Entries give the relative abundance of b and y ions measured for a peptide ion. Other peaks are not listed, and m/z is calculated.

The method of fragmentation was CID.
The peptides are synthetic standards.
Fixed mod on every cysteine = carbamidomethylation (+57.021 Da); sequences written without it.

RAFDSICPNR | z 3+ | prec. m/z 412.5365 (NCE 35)
145.085	1	y2++
175.119	3	y1+
188.111	1	b3++
193.611	7	y3++
228.146	2	b2+
273.626	52	y4++
289.140	4	b5++
289.162	4	y2+
330.168	7	y5++
345.682	54	b6++
373.684	4	y6++
375.214	2	b3+
386.215	74	y3+
425.697	54	b7++
431.198	1	y7++
474.224	2	b8++
490.241	3	b4+
504.732	6	y8++
531.245	3	b9++
540.251	1	y9++
546.245	100	y4+
577.273	30	b5+
659.329	1	y5+
690.357	32	b6+
746.361	1	y6+
850.388	2	b7+
861.388	1	y7+

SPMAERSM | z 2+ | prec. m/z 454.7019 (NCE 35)
150.058	3	y1+
185.092	19	b2+
237.090	11	y2+
297.139	2	y5++
316.133	9	b3+
336.660	6	b6++
362.659	64	y6++
380.176	10	b7++
387.170	25	b4+
393.191	17	y3+
411.186	90	y7++
516.212	7	b5+
522.234	62	y4+
593.271	100	y5+
672.313	11	b6+
724.312	72	y6+
759.345	7	b7+
821.364	1	y7+

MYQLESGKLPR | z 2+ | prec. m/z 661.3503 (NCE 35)
272.172	31	y2+
295.111	12	b2+
329.206	3	y6++
385.256	37	y3+
423.170	41	b3+
450.269	5	y8++
469.226	1	b8++
513.351	10	y4+
514.298	41	y9++
536.254	15	b4+
570.372	38	y5+
574.294	2	b10++
595.830	52	y10++
657.404	18	y6+
665.296	3	b5+
752.328	5	b6+
786.447	99	y7+
809.350	4	b7+
899.531	100	y8+
937.445	8	b8+
1027.589	33	y9+
1050.529	31	b9+
1147.582	4	b10+
1190.653	4	y10+

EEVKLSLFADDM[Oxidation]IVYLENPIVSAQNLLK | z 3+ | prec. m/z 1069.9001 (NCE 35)
308.195	1	y5++
358.161	1	b3+
373.281	2	y3+
387.229	1	y7++
400.232	1	b7++
473.766	1	b8++
486.256	3	b4+
487.324	9	y4+
493.306	1	y9++
509.284	1	b9++
541.832	5	y10++
566.798	1	b10++
599.340	5	b5+
615.382	11	y5+
624.311	2	b11++
663.375	2	y12++
686.372	24	b6+
686.420	24	y6+
697.829	2	b12++
719.917	3	y13++
754.371	9	b13++
773.452	85	y7+
799.456	8	b7+
801.448	10	y14++
803.905	5	b14++
872.520	38	y8+
885.437	7	b15++
907.525	2	y16++
941.979	8	b16++
946.524	10	b8+
985.604	14	y9+
1006.500	24	b17++
1017.562	8	b9+
1038.556	6	y18++
1082.657	100	y10+
1096.069	2	y19++
1131.588	4	y20++
1132.589	8	b10+
1168.590	13	b20++
1196.700	61	y11+
1205.122	9	y21++
1218.124	30	b21++
1247.615	5	b11+
1261.640	9	b22++
1261.664	9	y22++
1297.159	6	b23++
1325.742	35	y12+
1361.188	13	b24++
1361.722	13	y24++
1394.651	5	b12+
1418.210	6	b25++
1425.770	3	y25++
1438.826	16	y13+
1474.752	22	b26++
1475.304	22	y26++
1507.735	8	b13+
1531.294	19	b27++
1539.825	1	y27++
1601.890	15	y14+
1606.803	18	b14+
1700.958	3	y15+
1769.867	6	b15+
1814.042	1	y16+
1882.951	3	b16+
1961.078	1	y17+

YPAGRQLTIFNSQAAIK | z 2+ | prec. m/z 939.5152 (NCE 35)
260.197	1	y2+
331.234	17	y3+
332.160	4	b3+
389.182	2	b4+
402.271	19	y4+
444.240	2	b8++
496.282	2	y9++
500.782	2	b9++
530.330	8	y5+
545.283	16	b5+
574.317	6	b10++
603.348	3	y11++
617.362	27	y6+
631.338	7	b11++
667.377	3	y12++
673.342	21	b6+
674.854	14	b12++
731.405	36	y7+
738.883	26	b13++
745.428	13	y13++
773.939	71	y14++
774.402	71	b14++
786.426	45	b7+
809.457	64	y15++
809.920	64	b15++
857.984	58	y16++
866.462	26	b16++
878.473	77	y8+
887.473	40	b8+
991.557	25	y9+
1000.557	100	b9+
1092.605	33	y10+
1147.626	60	b10+
1205.689	11	y11+
1261.669	45	b11+
1333.747	14	y12+
1348.701	17	b12+
1476.759	35	b13+
1489.849	2	y13+
1546.870	7	y14+
1547.797	40	b14+
1617.907	5	y15+
1618.834	45	b15+
1714.960	2	y16+
1731.918	20	b16+

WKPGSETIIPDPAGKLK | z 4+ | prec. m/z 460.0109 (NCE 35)
130.102	1	y3+++
147.113	2	y1+
158.094	1	b2++
172.788	1	y5+++
205.139	1	y6+++
223.160	1	y4++
235.132	1	b4++
243.482	1	y7+++
260.197	4	y2+
275.832	3	y8+++
278.648	1	b5++
307.205	100	y6++
313.527	8	y9+++
315.182	13	b2+
343.169	7	b6++
351.222	3	y10+++
364.719	3	y7++
384.904	11	y11+++
388.292	2	y3+
393.693	11	b7++
412.234	3	b3+
413.245	79	y8++
445.313	27	y4+
450.235	5	b8++
469.787	40	y9++
475.936	2	y14+++
506.777	14	b9++
508.287	39	y15+++
516.350	10	y5+
526.329	24	y10++
526.616	24	b15+++
555.303	10	b10++
556.288	5	b5+
564.310	9	b16+++
576.853	37	y11++
612.817	25	b11++
613.403	54	y6+
641.374	5	y12++
661.343	5	b12++
685.330	6	b6+
696.862	1	b13++
713.401	1	y14++
725.372	1	b14++
728.430	3	y7+
761.927	1	y15++
786.378	5	b7+
789.420	1	b15++
825.483	8	y8+
899.462	7	b8+
938.567	1	y9+
1012.546	5	b9+
1051.651	1	y10+
1224.626	1	b11+